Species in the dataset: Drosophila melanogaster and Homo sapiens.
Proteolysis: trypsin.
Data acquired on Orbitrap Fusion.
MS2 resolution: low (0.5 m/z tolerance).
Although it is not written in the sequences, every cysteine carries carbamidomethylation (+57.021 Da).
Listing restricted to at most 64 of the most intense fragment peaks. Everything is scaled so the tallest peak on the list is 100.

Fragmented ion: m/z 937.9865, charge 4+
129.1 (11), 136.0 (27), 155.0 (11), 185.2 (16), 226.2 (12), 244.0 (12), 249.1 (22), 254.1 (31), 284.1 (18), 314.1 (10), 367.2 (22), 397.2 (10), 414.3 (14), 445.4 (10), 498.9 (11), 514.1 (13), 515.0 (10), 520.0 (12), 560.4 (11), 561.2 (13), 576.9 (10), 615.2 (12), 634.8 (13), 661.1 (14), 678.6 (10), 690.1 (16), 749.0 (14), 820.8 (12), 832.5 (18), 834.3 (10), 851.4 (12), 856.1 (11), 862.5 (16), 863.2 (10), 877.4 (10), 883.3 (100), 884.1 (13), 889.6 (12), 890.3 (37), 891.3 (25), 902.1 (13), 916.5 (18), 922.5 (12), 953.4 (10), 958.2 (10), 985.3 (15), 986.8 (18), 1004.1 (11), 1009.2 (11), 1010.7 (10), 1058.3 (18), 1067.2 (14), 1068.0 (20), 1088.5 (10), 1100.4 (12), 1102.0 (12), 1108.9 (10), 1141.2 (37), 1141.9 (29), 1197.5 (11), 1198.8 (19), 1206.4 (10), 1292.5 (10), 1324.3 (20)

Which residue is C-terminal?
Lysine (K).

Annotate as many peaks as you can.
284.1 = y2, 397.2 = y3, 661.1 = y5, 832.5 = y13^2, 953.4 = y15^2, 1141.2 = y18^2, 1197.5 = y19^2, 1324.3 = y22^2, 883.3 = y22^3, 890.3 = b8, 922.5 = b17^2, 986.8 = b18^2, 985.3 = b9-H2O, 249.1 = a2, 1058.3 = y27^3 or y17-H2O^2, 136.0 = Y immonium, 891.3 = b8+i

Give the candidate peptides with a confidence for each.
1) YIDQGIAELVPGVLFIDEIHM[Oxidation]LDLETFTYLHK: almost certain

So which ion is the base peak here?
The peak at m/z 883.3 is the ion y22^3, which here means the last 22 residues (PGVLFIDEIHMLDLETFTYLHK), charge 3+.

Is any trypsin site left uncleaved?
No site was missed.